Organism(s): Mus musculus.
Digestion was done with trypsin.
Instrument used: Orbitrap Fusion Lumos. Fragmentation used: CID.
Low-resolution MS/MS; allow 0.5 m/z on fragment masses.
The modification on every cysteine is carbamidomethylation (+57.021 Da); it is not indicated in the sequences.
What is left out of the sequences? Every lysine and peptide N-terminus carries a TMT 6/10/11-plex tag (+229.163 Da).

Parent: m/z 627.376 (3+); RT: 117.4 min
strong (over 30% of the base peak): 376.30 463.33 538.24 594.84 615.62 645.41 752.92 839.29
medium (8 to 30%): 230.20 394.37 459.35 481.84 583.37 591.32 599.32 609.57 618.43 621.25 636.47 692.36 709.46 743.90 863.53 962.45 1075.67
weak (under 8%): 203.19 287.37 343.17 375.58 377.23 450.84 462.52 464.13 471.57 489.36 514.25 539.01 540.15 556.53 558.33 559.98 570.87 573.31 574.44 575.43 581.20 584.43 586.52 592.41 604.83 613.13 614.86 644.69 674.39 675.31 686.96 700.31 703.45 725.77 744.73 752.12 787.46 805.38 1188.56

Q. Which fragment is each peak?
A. 343.17 (b1) | 376.30 (y1) | 377.23 (y1 isotope) | 450.84 (y6-H2O++) | 463.33 (y2) | 481.84 (b6++) | 538.24 (b7++) | 591.32 (y3) | 592.41 (y3 isotope) | 594.84 (b8++) | 636.47 (b9-H2O++) | 645.41 (b9++) | 674.39 (y4-H2O) | 692.36 (y4) | 709.46 (b10++) | 743.90 (b11-H2O++) | 752.92 (b11++) | 787.46 (y5-H2O) | 863.53 (b5) | 962.45 (b6) | 1075.67 (b7)

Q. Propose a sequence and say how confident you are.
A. ILDYEVILTQSK
Probability correct: 0.99

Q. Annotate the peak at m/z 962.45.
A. The peak at m/z 962.45 is the ion b6, which here means the first 6 residues (ILDYEV), charge 1+.

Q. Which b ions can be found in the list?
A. b1, b5, b6, b7, b8, b9, b10 and b11.

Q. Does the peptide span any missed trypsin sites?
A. No.

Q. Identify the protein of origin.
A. Interleukin-6 receptor subunit beta (Il6st, Q00560), residues 361 to 372.